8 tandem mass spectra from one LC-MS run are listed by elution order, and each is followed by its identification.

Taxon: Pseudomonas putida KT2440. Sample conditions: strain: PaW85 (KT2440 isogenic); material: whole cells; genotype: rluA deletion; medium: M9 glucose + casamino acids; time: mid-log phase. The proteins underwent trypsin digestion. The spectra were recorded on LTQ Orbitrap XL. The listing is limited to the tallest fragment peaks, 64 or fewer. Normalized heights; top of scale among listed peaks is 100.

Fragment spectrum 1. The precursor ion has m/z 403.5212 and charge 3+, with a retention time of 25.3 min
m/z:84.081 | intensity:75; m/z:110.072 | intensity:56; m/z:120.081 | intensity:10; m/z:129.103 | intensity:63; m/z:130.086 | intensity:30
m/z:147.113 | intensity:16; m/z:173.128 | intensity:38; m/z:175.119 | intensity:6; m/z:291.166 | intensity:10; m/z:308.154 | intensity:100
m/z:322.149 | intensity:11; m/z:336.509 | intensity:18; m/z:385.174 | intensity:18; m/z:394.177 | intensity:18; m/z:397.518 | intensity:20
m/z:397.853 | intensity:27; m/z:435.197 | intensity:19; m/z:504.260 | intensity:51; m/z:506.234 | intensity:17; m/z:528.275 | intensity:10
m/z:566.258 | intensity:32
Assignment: YRDAHSGMSGK [99%]
Molecular formula: C49H77N17O17S; Precursor mass error: +1.1 ppm; Explained intensity: 64%; From protein: L-lactate dehydrogenase (lldD, Q88DT3); Stretches of unproven order: Y1-D3, S6-G7, S9-G10
Peak annotations: 84.081 imm(K-NH3), 110.072 imm(H), 129.103 y1-H2O, 130.086 y1-NH3, 147.113 y1, 291.166 y3, 322.149 b5++, 385.174 b7-H2O++, 394.177 b7++, 397.518 precursor-H2O+++, 397.853 precursor-H2O+++ isotope, 435.197 b3, 506.234 b4, 566.258 y6

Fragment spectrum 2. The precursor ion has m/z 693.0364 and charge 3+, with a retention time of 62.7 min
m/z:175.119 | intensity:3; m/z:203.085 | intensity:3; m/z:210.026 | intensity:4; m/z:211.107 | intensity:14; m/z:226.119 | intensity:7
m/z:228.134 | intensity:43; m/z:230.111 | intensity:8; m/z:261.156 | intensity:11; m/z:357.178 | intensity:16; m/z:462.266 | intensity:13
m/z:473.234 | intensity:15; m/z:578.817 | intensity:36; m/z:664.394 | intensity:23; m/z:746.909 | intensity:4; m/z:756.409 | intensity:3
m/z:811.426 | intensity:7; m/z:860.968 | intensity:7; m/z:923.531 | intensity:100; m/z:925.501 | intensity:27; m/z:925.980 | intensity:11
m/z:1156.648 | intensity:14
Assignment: VQEVEANVVADPPKKPDNK [90%]
Molecular formula: C90H149N25O31; Precursor mass error: +1.1 ppm; Explained intensity: 70%; From protein: Transcriptional regulator SutA RNAP-binding domain-containing protein (PP_5232, Q88CE9); Stretches of unproven order: V1-Q2, A6-D11, P12-K15, P16-D17, N18-K19
Peak annotations: 211.107 b2-NH3, 228.134 b2, 261.156 y2, 357.178 b3, 462.266 y8++, 473.234 y4, 746.909 y14++, 811.426 y15++, 860.968 y16++, 923.531 y8, 925.501 y17++

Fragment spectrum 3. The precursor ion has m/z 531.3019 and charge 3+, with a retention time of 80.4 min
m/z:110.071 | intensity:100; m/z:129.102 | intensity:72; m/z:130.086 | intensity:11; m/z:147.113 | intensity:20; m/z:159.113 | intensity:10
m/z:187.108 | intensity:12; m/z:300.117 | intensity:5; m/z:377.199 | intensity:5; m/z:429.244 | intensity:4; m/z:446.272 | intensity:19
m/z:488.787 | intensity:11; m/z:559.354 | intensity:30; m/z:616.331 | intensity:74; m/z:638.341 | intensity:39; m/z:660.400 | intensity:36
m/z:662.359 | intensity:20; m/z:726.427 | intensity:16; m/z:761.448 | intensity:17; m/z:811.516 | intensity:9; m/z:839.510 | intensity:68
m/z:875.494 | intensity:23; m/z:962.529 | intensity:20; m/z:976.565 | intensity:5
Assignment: QLRGASLLHPSDVAK [90%]
Molecular formula: C69H118N22O21; Precursor mass error: -0.2 ppm; Explained intensity: 74%; From protein: Large ribosomal subunit protein bL35 (rpmI, Q88K25); Stretches of unproven order: Q1-L7, P10-D12, V13-A14
Peak annotations: 110.071 imm(H), 129.102 y1-H2O, 130.086 y1-NH3, 147.113 y1, 159.113 y3++, 300.117 int. PSD, 377.199 y7++, 488.787 b9++, 616.331 y6, 638.341 b12++, 726.427 b7, 811.516 a8, 839.510 b8, 962.529 y9-NH3, 976.565 b9

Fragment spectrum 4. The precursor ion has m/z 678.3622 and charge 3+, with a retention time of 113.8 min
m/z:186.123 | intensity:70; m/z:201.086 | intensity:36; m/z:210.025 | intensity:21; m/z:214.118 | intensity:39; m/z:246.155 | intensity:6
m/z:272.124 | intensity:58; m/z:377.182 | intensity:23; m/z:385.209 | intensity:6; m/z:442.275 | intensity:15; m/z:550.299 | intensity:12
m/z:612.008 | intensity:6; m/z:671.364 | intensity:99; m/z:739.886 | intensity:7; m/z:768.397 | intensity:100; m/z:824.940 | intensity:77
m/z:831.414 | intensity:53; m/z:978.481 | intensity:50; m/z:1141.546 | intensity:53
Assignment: AEAILGHPVEVISGREEAR [90%]
Molecular formula: C87H145N27O29; Precursor mass error: -2.6 ppm; Explained intensity: 53%; From protein: Exopolyphosphatase (ppx, Q88CG5); Stretches of unproven order: A1-E2, P8-E17, A18-R19
Peak annotations: 201.086 b2, 246.155 y2, 272.124 b3, 385.209 b4, 671.364 y12++, 739.886 y13++, 768.397 y14++, 824.940 y15++
Further peaks fit a co-eluting peptide: NVYFC[Carbamidomethyl]SAAPAVR, 2+, precursor 677.83. Ions: 214.118 b2, 377.182 b3, 442.275 y4, 831.414 y8, 978.481 y9, 1141.546 y10

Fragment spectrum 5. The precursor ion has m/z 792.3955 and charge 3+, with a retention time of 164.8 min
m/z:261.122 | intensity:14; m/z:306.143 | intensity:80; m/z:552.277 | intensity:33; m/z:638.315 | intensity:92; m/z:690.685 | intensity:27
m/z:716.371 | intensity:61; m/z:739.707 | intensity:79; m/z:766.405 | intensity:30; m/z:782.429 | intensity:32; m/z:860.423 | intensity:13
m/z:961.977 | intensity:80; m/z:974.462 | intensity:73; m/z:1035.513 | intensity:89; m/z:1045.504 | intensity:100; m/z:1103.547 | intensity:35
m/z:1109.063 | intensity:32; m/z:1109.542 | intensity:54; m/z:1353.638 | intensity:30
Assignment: SAFFDQVKVTDEELKAQYEK [90%]
Molecular formula: C107H163N25O36; Precursor mass error: -1.9 ppm; Explained intensity: 58%; From protein: Periplasmic chaperone PpiD (PP_2304, Q88KI6); Stretches of unproven order: S1-A2, D5-V9, T10-L14, A16-K20
Peak annotations: 306.143 b3, 638.315 y5, 690.685 y17+++, 739.707 y18+++, 766.405 y6, 860.423 b15-H2O++, 961.977 y16++, 1035.513 y17++, 1109.063 y18++, 1353.638 y11

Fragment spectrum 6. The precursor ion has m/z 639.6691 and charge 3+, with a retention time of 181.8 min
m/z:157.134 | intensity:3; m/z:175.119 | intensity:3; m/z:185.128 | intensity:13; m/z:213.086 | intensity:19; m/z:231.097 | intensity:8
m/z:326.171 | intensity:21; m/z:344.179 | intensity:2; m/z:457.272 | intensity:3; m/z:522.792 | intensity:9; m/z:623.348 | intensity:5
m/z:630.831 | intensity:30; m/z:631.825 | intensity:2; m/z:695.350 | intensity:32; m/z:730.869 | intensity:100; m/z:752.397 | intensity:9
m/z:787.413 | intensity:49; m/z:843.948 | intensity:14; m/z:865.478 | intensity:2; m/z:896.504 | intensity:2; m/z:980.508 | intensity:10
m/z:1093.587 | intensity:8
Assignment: ETIIAESEMPALMGLRR [90%]
Molecular formula: C81H141N23O26S2; Precursor mass error: -0.3 ppm; Explained intensity: 84%; From protein: Adenosylhomocysteinase (ahcY, A5WA09); Stretches of unproven order: E1-T2, S7-E8, M9-R16
Peak annotations: 175.119 y1, 213.086 b2-H2O, 231.097 b2, 326.171 b3-H2O, 344.179 b3, 522.792 y9++, 630.831 y11++, 695.350 y12++, 730.869 y13++, 787.413 y14++, 843.948 y15++, 896.504 y8-NH3
Further peaks fit a co-eluting peptide: LALDLEIATYR, 2+, precursor 639.36. Ions: 185.128 b2, 623.348 y5, 752.397 y6, 865.478 y7, 980.508 y8, 1093.587 y9

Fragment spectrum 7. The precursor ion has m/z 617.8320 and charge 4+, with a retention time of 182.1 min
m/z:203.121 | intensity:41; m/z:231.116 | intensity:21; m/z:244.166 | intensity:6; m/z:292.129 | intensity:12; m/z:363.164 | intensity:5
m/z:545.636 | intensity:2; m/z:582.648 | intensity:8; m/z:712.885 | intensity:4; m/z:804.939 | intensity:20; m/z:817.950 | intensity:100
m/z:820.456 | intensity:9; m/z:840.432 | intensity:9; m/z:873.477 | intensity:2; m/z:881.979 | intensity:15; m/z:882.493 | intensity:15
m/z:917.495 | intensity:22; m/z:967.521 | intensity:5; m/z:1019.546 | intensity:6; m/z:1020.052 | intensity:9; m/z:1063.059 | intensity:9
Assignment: VMLSGFAQPISLRLDHLNETAR [90%]
Molecular formula: C108H178N32O32S; Precursor mass error: -0.7 ppm; Explained intensity: 80%; From protein: Protein OrfX2/OrfX3/P47 domain-containing protein (PP_2006, Q88LC9); Stretches of unproven order: V1-M2, G5-F6, P9-I10, S11-D15, H16-R22
Peak annotations: 203.121 a2, 231.116 b2, 292.129 int. SGF, 363.164 int. SGFA, 545.636 y14+++, 712.885 y12++, 817.950 y14++, 840.432 y7, 881.979 y15++, 917.495 y16++, 1019.546 y18++, 1020.052 y18++ isotope, 1063.059 y19++

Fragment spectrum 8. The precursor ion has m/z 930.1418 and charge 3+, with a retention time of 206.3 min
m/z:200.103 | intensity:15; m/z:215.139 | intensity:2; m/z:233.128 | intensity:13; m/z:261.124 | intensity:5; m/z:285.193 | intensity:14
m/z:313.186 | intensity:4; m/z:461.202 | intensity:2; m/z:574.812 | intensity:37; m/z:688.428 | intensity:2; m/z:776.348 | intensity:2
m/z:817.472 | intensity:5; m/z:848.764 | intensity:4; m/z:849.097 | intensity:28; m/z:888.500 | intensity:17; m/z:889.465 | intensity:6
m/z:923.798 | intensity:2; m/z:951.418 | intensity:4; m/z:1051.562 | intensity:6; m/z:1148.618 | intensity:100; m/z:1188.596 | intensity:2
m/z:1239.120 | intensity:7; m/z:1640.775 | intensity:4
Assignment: AAGLTYQDMGKVEYLPYAESVELIK [90%]
Molecular formula: C127H198N28O40S; Precursor mass error: -0.2 ppm; Explained intensity: 80%; From protein: C4-dicarboxylate ABC transporter (PP_3954, Q88FX3); Stretches of unproven order: A1-G3, T5-M9, G10-L15, S20-K25
Peak annotations: 200.103 b3, 215.139 int. LT, 233.128 int. PY-CO, 261.124 int. PY, 285.193 a4, 313.186 b4, 461.202 int. PYAE, 574.812 y10++, 688.428 y6, 817.472 y7, 888.500 y8, 951.418 b9, 1051.562 y9, 1148.618 y10